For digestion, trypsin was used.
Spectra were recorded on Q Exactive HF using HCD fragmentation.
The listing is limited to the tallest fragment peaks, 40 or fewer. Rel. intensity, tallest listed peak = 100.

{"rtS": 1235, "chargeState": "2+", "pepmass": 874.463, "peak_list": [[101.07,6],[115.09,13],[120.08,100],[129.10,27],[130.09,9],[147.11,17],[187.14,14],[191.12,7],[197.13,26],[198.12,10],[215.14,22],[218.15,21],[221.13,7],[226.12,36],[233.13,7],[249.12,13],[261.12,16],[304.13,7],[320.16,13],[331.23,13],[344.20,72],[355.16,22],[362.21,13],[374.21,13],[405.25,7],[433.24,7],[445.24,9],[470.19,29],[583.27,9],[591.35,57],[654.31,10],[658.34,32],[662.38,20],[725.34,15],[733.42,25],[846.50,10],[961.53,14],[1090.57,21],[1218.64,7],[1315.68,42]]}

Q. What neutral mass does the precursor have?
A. 1746.911 Da, calculated as (m/z − 1.00728) × 2.

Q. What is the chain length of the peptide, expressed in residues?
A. Peptide length = 16 residues.

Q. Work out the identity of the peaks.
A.
ion	m/z
y1 +K	147.11
y2 +A	218.15
y3 +I	331.23
y5 +PY	591.35
y6 +A	662.38
y7 +A	733.42
y8 +I	846.50
y9 +D	961.53
y10 +E	1090.57
y11 +Q	1218.64
y12 +P	1315.68
b2 +LT	215.14
b3 +F	362.21
b4 +A	433.24
y1-H2O	129.10
y1-NH3	130.09
b2-H2O	197.13
b3-H2O	344.20
a2	187.14
a4	405.25
int. PQ-CO	198.12
int. TF-CO	221.13
int. PQ	226.12
int. PY-CO	233.13
int. TF	249.12
int. PY	261.12
int. TFA	320.16
int. PQE	355.16
int. PYI	374.21
int. APYI	445.24
int. PQED	470.19
int. PQEDI	583.27
int. PQEDIA	654.31
imm Q	101.07
imm F	120.08

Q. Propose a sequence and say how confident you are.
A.
1. LTFAPQEDIAAPYIAK: 99%

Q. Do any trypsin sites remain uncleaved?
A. None.

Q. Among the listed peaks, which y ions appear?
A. y1, y2, y3, y5, y6, y7, y8, y9, y10, y11 and y12.

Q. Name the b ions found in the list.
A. b2, b3 and b4.